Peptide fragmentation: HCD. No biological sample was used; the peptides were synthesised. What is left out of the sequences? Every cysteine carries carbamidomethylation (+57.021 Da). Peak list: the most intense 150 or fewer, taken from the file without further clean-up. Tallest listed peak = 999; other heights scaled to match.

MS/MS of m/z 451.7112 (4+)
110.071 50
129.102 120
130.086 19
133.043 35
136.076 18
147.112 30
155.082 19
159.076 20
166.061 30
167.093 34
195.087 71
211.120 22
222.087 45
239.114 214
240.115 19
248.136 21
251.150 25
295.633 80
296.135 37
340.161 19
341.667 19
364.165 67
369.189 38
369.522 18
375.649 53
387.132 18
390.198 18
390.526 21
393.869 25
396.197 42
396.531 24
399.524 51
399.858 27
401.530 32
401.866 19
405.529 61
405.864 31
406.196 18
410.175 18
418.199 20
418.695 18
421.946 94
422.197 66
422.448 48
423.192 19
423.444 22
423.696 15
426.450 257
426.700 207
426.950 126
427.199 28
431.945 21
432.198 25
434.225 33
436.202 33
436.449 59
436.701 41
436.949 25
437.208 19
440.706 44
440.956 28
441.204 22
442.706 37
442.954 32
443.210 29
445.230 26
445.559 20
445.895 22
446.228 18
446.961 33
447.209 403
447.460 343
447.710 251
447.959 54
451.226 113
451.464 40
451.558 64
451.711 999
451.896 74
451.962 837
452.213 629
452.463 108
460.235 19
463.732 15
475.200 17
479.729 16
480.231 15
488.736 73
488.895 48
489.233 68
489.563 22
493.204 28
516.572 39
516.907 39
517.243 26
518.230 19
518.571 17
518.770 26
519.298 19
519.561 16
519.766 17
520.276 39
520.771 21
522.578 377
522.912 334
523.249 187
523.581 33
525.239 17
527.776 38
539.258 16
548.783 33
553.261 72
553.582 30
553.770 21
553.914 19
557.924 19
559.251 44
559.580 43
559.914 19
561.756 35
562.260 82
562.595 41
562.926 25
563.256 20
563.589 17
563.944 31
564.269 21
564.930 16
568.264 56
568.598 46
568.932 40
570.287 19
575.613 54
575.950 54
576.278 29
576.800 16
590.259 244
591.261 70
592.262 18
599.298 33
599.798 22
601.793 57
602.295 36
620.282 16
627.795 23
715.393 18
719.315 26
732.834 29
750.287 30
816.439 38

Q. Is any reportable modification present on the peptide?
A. The answer is no.

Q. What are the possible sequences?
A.
1. THTGERPFKCPECGK - 99%

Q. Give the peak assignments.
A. p⁴⁺ 451.71, p⁴⁺+i 451.96, p⁴⁺+2i 452.21, p-H2O⁴⁺ 447.21, y13³⁺ 522.58, p-NH3⁴⁺ 447.46, y13³⁺+i 522.91, y14⁴⁺ 426.45, p-NH3⁴⁺+i 447.71, y5 590.26, b2 239.11, y14⁴⁺+i 426.70, y13³⁺+2i 523.25, y14⁴⁺+2i 426.95, y1-H2O 129.10, p⁴⁺+3i 452.46, y5²⁺ 295.63, y5+i 591.26, y12³⁺+i 489.23, y3 364.17, b10³⁺ 405.53, y14³⁺ 568.26, p-NH3⁴⁺+2i 447.96, y6²⁺ 375.65, imm. H 110.07, y12³⁺ 488.90, y14³⁺+i 568.60, y14³⁺+2i 568.93, b9²⁺ 527.78, int(HTG) 296.14, imm. C(cam) 133.04, y9²⁺ 561.76, y13³⁺+3i 523.58, int(FKC) 436.20, b10³⁺+i 405.86, y6 750.29, y1 147.11, y12²⁺ 732.83, y4 493.20, y14⁴⁺+3i 427.20, b9-H2O²⁺ 518.77, a2 211.12, y12³⁺+2i 489.56, int(TG) 159.08, b2+i 240.12, b3 340.16, y1-NH3 130.09, b6²⁺ 341.67, b10³⁺+2i 406.20, int(CPE) 387.13, y5+2i 592.26, y4-H2O 475.20